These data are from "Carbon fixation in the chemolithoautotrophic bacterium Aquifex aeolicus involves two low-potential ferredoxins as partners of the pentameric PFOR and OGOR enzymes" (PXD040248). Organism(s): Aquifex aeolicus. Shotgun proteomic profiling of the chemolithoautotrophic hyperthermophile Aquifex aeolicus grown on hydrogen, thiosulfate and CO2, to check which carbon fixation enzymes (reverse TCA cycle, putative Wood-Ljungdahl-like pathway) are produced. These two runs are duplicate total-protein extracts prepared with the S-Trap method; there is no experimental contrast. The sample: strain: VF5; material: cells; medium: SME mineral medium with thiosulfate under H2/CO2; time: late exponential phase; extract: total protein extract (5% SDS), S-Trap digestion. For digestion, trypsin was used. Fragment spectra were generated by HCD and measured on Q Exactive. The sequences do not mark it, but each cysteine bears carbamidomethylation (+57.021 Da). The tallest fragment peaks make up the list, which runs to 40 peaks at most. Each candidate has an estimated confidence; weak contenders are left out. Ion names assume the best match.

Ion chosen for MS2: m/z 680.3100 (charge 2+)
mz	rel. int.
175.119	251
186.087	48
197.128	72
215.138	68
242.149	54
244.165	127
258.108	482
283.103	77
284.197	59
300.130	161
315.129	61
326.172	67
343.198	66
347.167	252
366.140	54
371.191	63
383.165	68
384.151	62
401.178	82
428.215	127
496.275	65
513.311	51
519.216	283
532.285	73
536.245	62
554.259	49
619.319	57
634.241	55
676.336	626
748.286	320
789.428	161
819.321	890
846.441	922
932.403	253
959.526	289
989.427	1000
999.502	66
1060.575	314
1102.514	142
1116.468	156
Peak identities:
y1	175.119
y3	347.167
y5	519.216
y6	634.241
y7	748.286
y8	819.321
y9	932.403
y10	989.427
y11	1102.514
b3	258.108
b4	371.191
b5	428.215
a4	343.198
AN internal	186.087
GIA internal	242.149
LGI internal	284.197
Top hit: GAELGIANDGDGDR
Chance of being right: 99%
PTMs: none; Formula: C53H86N18O24; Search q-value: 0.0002; Source protein: Phosphoglucomutase/phosphomannomutase (pmu, O66791); Neutral mass: 1358.605 Da; Cleavage: one end was not made by the enzyme; Stretches of unproven order: G1-E3, G10-D11, G12-D13